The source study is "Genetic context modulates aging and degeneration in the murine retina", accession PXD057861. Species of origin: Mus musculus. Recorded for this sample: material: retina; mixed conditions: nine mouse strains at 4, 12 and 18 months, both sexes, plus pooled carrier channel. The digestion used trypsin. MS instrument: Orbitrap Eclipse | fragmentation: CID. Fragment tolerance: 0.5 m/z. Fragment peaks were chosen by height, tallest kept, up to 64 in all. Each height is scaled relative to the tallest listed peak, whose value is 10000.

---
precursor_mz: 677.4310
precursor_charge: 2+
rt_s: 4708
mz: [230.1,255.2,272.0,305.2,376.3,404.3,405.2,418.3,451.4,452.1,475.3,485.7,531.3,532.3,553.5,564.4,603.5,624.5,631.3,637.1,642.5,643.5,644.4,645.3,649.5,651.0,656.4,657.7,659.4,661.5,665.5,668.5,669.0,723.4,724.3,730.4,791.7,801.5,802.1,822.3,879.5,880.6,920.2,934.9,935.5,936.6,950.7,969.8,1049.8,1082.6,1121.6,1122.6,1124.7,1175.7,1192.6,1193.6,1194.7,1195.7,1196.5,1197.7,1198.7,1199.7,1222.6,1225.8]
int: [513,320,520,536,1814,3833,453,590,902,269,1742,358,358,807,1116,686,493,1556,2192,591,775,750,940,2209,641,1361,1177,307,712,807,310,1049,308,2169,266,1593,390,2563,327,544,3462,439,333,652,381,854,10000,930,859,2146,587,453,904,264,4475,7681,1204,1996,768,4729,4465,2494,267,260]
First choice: [+304.2071]-VAGVVAPALPR
Est. probability: 99%
PTMs: a TMTpro tag on the N-terminus | Formula: C56[13C]7H109N15[15N]2O15 | Mass error: +0.7 ppm | Intensity explained: 44% | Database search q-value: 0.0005
Interpreted peaks:
950.7,y10
404.3,b1
879.5,y9
801.5,b6
631.3,b4
723.4,y7
1082.6,b9
376.3,a1
475.3,b2
730.4,b5
624.5,y6
553.5,y5
668.5,parent-H2O^2+
969.8,b8
532.3,b3
272.0,y2
603.5,a4
405.2,b1 iso1
255.2,y2-NH3
724.3,y7 iso1